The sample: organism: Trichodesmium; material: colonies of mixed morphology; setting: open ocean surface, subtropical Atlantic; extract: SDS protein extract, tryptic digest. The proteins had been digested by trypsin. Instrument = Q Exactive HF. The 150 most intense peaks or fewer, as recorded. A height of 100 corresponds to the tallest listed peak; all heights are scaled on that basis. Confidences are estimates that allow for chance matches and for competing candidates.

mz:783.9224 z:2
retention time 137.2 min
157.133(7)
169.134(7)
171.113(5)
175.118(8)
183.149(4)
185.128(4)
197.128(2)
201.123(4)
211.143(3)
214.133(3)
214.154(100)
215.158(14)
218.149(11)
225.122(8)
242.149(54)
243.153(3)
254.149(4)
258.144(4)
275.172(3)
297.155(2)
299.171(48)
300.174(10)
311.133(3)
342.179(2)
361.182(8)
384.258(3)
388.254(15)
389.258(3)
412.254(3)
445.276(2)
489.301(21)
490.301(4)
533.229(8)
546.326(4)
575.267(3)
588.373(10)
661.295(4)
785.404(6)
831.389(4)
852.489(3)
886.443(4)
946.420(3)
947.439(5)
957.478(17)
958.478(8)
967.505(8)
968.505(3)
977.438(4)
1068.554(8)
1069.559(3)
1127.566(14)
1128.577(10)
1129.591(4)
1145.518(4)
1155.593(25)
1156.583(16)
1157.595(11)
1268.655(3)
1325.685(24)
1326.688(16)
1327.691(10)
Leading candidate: [+57.0215]-ALGISTDTYVTGLAK (70%)
Precursor neutral mass: 1565.830 Da
Fragment annotation:
int. LA-CO	157.133
int. LG	171.113
int. LA	185.128
y2-NH3	201.123
a2	214.154
a2 isotope	215.158
y2	218.149
b2	242.149
b2 isotope	243.153
int. GIS	258.144
b3	299.171
b3 isotope	300.174
a4	384.258
y4	388.254
y4 isotope	389.258
b4	412.254
y5	489.301
y5 isotope	490.301
y6	588.373
y9	967.505
y9 isotope	968.505
y10	1068.554
y10 isotope	1069.559
y11	1155.593
y13	1325.685
y13 isotope	1326.688
y13 2nd isotope	1327.691